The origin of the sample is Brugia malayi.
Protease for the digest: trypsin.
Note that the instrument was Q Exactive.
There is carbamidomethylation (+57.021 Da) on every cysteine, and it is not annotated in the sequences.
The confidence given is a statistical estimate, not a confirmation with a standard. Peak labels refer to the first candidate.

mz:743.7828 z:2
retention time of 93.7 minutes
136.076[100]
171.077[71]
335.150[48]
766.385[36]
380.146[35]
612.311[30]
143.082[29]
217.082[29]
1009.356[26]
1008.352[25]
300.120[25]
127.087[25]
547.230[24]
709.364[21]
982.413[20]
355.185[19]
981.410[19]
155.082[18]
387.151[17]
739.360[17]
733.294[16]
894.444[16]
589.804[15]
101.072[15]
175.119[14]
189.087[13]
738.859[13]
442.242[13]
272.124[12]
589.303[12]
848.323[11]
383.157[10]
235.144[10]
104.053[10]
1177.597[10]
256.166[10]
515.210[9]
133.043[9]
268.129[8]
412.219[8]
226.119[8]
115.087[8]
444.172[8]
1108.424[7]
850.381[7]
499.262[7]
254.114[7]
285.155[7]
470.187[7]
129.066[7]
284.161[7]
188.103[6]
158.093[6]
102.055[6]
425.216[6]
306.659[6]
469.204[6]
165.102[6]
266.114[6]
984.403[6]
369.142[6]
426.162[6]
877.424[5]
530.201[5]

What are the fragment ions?
175.119 → y1 +R
335.150 → y2 +C
547.230 → y4 +PD
733.294 → y6 +GE
848.323 → y7 +D
1008.352 → y8 +C
217.082 → b2 +TD
380.146 → b3 +Y
158.093 → y1-NH3
530.201 → y4-NH3
189.087 → a2
102.055 → Imm-E
133.043 → Imm-C(cam)
136.076 → Imm-Y
1009.356 → y8 iso1

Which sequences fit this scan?
TDYVCDGEPDCR, firm, 99%

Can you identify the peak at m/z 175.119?
m/z 175.119 is labelled y1, which refers to the last residue (R), charge 1+.